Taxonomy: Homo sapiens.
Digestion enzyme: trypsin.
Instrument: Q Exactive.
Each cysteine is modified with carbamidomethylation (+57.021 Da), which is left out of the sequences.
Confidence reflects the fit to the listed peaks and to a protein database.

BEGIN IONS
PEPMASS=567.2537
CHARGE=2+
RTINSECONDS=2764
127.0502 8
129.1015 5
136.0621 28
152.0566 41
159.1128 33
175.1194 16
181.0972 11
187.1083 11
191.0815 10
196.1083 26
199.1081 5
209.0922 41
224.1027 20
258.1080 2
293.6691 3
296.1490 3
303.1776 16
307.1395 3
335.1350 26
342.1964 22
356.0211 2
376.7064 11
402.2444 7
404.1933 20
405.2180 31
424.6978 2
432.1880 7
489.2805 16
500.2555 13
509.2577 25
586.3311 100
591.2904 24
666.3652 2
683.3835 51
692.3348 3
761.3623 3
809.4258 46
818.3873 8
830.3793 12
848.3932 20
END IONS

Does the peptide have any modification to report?
Yes: phosphorylation on S4.

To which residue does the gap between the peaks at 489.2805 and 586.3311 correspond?
The spacing of 97.0506 matches proline (P), whose residue mass is 97.0528.

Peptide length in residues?
The peptide is 10 residues long.

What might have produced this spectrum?
EPGS[+79.9663]PPSVQR
Probability correct: 0.99

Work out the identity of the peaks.
175.1194 -> y1 +R, 303.1776 -> y2 +Q, 402.2444 -> y3 +V, 489.2805 -> y4 +S, 586.3311 -> y5 +P, 293.6691 -> y5 2+, 683.3835 -> y6 +P, 342.1964 -> y6 2+, 376.7064 -> y7-H3PO4 2+, 809.4258 -> y8-H3PO4, 405.2180 -> y8-H3PO4 2+, 209.0922 -> b2-H2O, 199.1081 -> a2, 159.1128 -> int. SV-CO, 187.1083 -> int. SV